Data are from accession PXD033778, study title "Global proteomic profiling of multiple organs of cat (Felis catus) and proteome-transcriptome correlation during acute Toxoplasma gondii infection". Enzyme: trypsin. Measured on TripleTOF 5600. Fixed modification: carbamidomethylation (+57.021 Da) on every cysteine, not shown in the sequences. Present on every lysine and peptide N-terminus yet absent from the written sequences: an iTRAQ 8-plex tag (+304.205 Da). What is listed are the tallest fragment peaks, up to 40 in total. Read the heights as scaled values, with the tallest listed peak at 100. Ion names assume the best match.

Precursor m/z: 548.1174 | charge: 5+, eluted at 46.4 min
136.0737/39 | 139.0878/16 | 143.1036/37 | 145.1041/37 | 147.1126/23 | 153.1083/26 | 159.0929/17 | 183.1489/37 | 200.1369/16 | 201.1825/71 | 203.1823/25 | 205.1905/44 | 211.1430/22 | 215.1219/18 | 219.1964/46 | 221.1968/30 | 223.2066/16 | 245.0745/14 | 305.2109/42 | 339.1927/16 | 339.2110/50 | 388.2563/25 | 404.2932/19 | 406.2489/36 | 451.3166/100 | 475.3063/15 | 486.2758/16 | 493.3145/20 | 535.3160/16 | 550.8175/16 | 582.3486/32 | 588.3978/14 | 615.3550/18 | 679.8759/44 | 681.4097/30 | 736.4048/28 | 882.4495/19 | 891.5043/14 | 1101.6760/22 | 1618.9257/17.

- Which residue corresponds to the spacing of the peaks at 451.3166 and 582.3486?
  Difference 131.0320, in line with methionine (M) (residue mass 131.0405).

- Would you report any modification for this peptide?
  None.

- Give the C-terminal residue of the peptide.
  Lysine (K).

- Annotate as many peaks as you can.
  451.3166 (y1+ +K) | 582.3486 (y2+ +M) | 493.3145 (b3++ +TFK) | 615.3550 (b5++ +DE) | 679.8759 (b6++ +E) | 736.4048 (b7++ +L) | 1618.9257 (b8+ +F) | 1101.6760 (y7-NH3+) | 681.4097 (y9-NH3++) | 535.3160 (b2-H2O+) | 305.2109 (tag ion)

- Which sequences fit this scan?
  * TFKDEELFPLQVVMK | 0.99